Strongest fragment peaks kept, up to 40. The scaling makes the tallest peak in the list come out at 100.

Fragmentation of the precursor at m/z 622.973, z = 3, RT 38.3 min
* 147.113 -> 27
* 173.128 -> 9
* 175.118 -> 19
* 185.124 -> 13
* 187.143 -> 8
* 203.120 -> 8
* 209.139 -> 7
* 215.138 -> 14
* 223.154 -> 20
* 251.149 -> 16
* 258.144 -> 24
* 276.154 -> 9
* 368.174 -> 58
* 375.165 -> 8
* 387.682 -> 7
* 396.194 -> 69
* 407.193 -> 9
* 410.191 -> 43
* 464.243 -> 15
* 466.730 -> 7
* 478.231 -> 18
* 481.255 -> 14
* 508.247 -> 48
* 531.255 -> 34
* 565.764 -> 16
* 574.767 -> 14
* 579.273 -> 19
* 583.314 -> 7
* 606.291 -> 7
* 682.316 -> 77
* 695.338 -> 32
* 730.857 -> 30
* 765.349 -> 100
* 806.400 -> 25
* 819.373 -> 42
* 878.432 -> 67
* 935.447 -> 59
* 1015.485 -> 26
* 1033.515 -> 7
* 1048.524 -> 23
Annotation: y1 = 147.113; y2 = 276.154; y3 = 407.193; y4 = 478.231; y5 = 606.291; y7 = 806.400; y8 = 935.447; y9 = 1048.524; b5 = 682.316; b6 = 819.373; b6++ = 410.191; b7++ = 466.730; b8++ = 531.255; b9++ = 574.767; b11++ = 695.338; b12++ = 730.857; y2-H2O = 258.144; b9-H2O++ = 565.764; internal HL-CO = 223.154; internal HL = 251.149
Peptide: K(me)FYNDHLESLQAMEK
How sure: 65%
Other contenders: KFYND(me)HLESLQAMEK (20%)
Too few site-determining ions to place the modification firmly.

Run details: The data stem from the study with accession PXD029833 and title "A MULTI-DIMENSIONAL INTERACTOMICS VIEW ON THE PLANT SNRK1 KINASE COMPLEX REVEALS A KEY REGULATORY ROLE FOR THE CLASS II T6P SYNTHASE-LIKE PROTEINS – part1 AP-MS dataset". Biological source: Arabidopsis thaliana. Cleaved with trypsin.